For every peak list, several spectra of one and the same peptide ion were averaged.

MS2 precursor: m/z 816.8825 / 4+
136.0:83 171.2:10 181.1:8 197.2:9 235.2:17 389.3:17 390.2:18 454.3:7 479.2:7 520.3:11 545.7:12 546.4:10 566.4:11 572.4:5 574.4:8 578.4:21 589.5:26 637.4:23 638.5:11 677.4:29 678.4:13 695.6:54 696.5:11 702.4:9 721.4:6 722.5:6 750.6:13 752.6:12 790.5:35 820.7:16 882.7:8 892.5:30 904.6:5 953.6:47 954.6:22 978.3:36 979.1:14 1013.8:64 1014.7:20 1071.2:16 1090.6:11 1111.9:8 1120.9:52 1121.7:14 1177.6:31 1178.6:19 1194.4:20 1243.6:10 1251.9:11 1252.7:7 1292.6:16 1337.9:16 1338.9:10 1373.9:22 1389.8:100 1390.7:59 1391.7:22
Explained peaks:
y5 578.4
y6 677.4
y7 790.5
y8 953.6
y9 1090.6
y10 1177.6
y10 2+ 589.5
y11 1292.6
y12 1389.8
y12 2+ 695.6
y14 2+ 820.7
y17 2+ 978.3
y18 2+ 1013.8
y20 2+ 1120.9
y21 2+ 1194.4
y22 2+ 1251.9
y24 2+ 1337.9
y24 3+ 892.5
b4 520.3
y20-H2O 2+ 1111.9
b3-H2O 389.3
b3-NH3 390.2
b5-NH3 574.4
imm Y 136.0
y6 isotope 678.4
y8 isotope 954.6
y10 isotope 1178.6
y12 isotope 1390.7
Possible sequences:
* NEYLAGDDFTLADLSHLPN[Deamidated]SHYIVNSSDR | 99%
Calculated mass: 3263.5007 Da
Share of listed intensity explained: 72%
Cleavages seen: 16 of 28
Stretches of unproven order: N1-L4, G6-D7, T10-L11, D13-S15, H16-L17, N25-R29

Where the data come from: The sample was obtained from Zea mays. Peptide fragmentation: HCD. Expect fragment mass errors of up to 0.5 m/z.